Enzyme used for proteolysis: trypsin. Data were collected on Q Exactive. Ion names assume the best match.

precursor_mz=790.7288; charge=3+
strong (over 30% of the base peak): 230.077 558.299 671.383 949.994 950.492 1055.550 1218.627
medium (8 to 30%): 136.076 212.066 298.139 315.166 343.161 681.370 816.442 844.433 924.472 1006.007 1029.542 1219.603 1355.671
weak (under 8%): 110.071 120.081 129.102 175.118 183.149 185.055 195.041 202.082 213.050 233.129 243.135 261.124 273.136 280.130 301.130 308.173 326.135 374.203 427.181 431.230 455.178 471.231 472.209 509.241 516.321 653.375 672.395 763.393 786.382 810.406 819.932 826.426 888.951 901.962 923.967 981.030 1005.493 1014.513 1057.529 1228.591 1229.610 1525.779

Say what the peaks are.
| m/z | ion |
|---|---|
| 110.071 | Imm-H |
| 136.076 | Imm-Y |
| 175.118 | y1 |
| 202.082 | a2 |
| 212.066 | b2-H2O |
| 213.050 | b2-NH3 |
| 230.077 | b2 |
| 233.129 | int. PY-CO |
| 243.135 | int. LE |
| 261.124 | int. PY |
| 273.136 | int. HY-CO |
| 301.130 | int. HY |
| 308.173 | int. GLH |
| 315.166 | a3 |
| 326.135 | b3-NH3 |
| 343.161 | b3 |
| 431.230 | int. PYIG |
| 455.178 | b4-NH3 |
| 472.209 | b4 |
| 558.299 | y5 |
| 653.375 | y6-H2O |
| 671.383 | y6 |
| 681.370 | int. PYIGLH |
| 763.393 | y14(2+) |
| 819.932 | y15(2+) |
| 949.994 | y17(2+) |
| 950.492 | y17(2+) M+1 |
| 1006.007 | y18-NH3(2+) |
| 1014.513 | y18(2+) |
| 1055.550 | y10 |
| 1355.671 | y12 |
| 1525.779 | y14 |

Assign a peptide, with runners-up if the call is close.
1) NDLEPYIGLHYPATDIPQASR (0.99)